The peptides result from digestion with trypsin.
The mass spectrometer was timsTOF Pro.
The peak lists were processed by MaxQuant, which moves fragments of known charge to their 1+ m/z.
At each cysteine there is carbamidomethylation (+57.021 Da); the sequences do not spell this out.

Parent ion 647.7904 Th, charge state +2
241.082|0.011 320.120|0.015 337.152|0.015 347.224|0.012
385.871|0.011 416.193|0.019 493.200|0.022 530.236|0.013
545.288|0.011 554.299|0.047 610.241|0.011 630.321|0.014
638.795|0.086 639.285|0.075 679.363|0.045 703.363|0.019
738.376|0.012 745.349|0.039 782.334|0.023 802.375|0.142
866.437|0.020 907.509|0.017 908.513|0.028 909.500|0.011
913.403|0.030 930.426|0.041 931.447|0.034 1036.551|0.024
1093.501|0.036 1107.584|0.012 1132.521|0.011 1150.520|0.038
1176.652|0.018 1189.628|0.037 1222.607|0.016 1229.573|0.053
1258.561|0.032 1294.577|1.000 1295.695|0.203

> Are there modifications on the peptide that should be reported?
Yep: hydroxyisobutyrylation on K8 and oxidation on M10.

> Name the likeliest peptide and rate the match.
GSGYQGDK[+86.0368]IM[+15.9949]H (prob. 0.90)

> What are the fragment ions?
m/z 416.193: y3
m/z 493.200: b5
m/z 630.321: y4
m/z 738.376: y6-64
m/z 745.349: y5
m/z 802.375: y6
m/z 913.403: y7-17
m/z 930.426: y7
m/z 1093.501: y8
m/z 1150.520: y9

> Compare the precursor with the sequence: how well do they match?
Since the calculated m/z is 647.7903, the error works out to +0.2 ppm.

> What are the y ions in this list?
y3, y4, y5, y6, y7, y8 and y9.

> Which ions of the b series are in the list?
b5.